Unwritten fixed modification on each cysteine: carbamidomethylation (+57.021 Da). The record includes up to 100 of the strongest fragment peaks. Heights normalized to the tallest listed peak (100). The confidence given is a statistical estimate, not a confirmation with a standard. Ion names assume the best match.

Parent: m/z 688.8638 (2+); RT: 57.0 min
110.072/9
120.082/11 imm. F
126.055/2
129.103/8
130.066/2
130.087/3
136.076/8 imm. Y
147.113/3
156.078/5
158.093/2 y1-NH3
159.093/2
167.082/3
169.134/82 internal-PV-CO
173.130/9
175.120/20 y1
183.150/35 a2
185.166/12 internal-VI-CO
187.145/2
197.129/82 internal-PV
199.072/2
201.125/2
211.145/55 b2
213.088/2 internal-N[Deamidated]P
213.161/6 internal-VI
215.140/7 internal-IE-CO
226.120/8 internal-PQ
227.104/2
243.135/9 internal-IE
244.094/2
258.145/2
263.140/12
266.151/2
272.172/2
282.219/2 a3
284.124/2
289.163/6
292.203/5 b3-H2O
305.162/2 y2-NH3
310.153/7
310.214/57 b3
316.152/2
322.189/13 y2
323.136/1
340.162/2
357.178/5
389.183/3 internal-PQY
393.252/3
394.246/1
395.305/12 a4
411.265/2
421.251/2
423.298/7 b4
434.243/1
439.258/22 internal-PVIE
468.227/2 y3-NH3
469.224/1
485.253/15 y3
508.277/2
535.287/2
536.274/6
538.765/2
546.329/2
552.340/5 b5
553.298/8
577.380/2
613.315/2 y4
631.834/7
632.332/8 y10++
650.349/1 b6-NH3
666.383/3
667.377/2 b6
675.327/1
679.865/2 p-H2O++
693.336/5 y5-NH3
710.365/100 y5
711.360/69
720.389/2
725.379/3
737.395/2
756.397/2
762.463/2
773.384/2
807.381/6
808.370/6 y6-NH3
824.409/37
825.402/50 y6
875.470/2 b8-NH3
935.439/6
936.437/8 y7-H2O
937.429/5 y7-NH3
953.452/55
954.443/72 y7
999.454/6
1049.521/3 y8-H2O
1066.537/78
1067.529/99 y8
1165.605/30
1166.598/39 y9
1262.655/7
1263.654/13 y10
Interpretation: IPVIEN[Deamidated]PQYFR (confidence 0.95)
Modifications: deamidation on N6
Formula: C65H97N15O18
Theoretical neutral mass: 1375.7136 Da
Precursor mass error: -0.4 ppm
Share of listed intensity explained: 67%
Cleavages seen: 10 of 10
Organism: Homo sapiens
Stretches of unproven order: none

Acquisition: Sample source (organism): Homo sapiens. The protease used was trypsin. Frag. method: HCD.